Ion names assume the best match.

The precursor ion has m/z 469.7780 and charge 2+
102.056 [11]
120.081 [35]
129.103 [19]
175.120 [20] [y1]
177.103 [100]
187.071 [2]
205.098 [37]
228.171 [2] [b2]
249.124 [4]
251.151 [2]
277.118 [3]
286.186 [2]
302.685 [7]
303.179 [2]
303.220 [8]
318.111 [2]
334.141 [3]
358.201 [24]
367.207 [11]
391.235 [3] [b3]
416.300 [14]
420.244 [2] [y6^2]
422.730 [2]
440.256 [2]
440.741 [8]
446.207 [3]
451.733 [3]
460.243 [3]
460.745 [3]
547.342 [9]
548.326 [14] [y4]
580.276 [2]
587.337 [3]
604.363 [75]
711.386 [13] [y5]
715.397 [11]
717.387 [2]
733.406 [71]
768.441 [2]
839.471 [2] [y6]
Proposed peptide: VKYPYIR
Certainty: probable, 90%
Modified residues: none | Chemical formula: C46H71N11O10 | Monoisotopic mass: 937.5385 Da | Precursor mass error: +3.1 ppm | Taxon: Acididesulfobacillus acetoxydans | Residues whose order the peaks leave open: P4-I6
Apparently also in the isolation window: GFEGMIKR, 2+, precursor 469.25. Ions: 205.10 b2, 334.14 b3, 416.30 y3, 547.34 y4, 604.36 y5, 733.41 y6

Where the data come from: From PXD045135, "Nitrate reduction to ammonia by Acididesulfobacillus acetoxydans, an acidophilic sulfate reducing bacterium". Taxon: Acididesulfobacillus acetoxydans. Sample conditions: strain: DSM 29876; material: cells; medium: anoxic basal medium with glycerol and yeast extract; time: mid-exponential phase; treatment: nitrate as electron acceptor (20 mM nitrate). The digesting enzyme was trypsin. Instrument: Orbitrap Exploris 480; fragmentation: HCD.